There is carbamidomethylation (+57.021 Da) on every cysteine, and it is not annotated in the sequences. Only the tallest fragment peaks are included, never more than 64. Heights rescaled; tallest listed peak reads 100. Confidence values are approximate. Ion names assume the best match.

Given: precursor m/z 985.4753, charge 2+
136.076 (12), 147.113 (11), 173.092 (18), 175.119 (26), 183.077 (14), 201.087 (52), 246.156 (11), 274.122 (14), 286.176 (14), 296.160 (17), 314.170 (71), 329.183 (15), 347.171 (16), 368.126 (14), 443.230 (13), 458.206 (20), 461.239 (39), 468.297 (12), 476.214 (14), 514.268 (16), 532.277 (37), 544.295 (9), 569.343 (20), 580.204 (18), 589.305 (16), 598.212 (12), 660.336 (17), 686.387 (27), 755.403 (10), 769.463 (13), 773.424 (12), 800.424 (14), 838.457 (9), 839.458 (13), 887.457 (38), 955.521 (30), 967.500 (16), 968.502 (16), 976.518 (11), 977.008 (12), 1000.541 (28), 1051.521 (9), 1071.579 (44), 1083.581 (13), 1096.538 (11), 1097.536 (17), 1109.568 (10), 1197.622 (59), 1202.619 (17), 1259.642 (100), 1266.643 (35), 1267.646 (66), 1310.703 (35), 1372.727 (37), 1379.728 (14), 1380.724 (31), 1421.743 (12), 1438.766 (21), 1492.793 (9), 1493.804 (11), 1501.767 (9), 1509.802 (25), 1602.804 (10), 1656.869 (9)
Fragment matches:
y1 175.119
y2 246.156
y6 686.387
y7 800.424
y8 887.457
y9 1000.541
y10 1071.579
y11 1202.619
y12 1259.642
y13 1372.727
y14 1501.767
y15 1602.804
b3 368.126
b5 598.212
b5-H2O 580.204
imm(Y) 136.076
Likeliest peptide: YGM(+15.99)TEIGMALSNPLTEAR
Assignment confidence: 99%
Modified residues: oxidation on M3; Chemical formula: C83H136N22O29S2; Theoretical neutral mass: 1968.9285 Da; Matched intensity: 30%; Bond coverage: 12 of 17; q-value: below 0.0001; From protein: Malonate--CoA ligase ACSF3, mitochondrial (Acsf3, Q3URE1); Position in protein: 355-372; Species: Mus musculus; Stretches of unproven order: Y1-M3, P13-E16
Apparently also in the isolation window: ICTTLIGLEEHLNALDR [z=2] - b2 274.122, b4 476.214, b5 589.305, y7 838.457, y8 967.500, y9 1096.538, y11 1266.643, y12 1379.728, b12 1380.724

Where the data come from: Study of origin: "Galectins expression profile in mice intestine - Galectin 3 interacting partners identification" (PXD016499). The biological source of the sample is Mus musculus. Sample conditions: strain: C57BL/6; material: jejunum enterocytes. Cleaved with trypsin. These are HCD spectra.